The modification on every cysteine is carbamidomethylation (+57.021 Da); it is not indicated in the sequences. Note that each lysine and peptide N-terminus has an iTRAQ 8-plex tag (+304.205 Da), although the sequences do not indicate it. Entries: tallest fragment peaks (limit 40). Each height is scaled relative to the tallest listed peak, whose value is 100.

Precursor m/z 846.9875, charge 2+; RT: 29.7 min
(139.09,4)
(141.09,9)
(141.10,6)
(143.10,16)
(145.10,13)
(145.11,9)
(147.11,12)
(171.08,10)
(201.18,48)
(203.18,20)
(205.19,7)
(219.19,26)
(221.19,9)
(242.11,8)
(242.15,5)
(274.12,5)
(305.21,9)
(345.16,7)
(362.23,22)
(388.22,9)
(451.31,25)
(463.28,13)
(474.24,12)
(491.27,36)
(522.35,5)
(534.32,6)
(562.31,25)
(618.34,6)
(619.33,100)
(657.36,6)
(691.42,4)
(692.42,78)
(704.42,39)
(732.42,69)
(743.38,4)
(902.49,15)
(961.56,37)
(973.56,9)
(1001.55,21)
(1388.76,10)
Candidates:
1. GEAGIP[+15.9949]GVP[+15.9949]GAK [75%]
2. something unlisted [25%]
Precursor neutral mass: 1691.960 Da
Fragment ions: 451.31 -> y1, 522.35 -> y2, 692.42 -> y4, 961.56 -> y7, 362.23 -> b1, 491.27 -> b2, 562.31 -> b3, 619.33 -> b4, 732.42 -> b5, 902.49 -> b7, 1001.55 -> b8, 463.28 -> a2, 534.32 -> a3, 704.42 -> a5, 973.56 -> a8, 171.08 -> P[+15.9949]G internal, 242.11 -> P[+15.9949]GA internal, 242.15 -> AGI internal, 305.21 -> cleaved tag

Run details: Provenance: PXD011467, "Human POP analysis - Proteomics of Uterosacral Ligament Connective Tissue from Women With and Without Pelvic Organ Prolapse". The sample was obtained from Homo sapiens. Experimental condition: material: uterosacral ligament connective tissue. Proteins were digested with trypsin. The spectra were recorded on Q Exactive.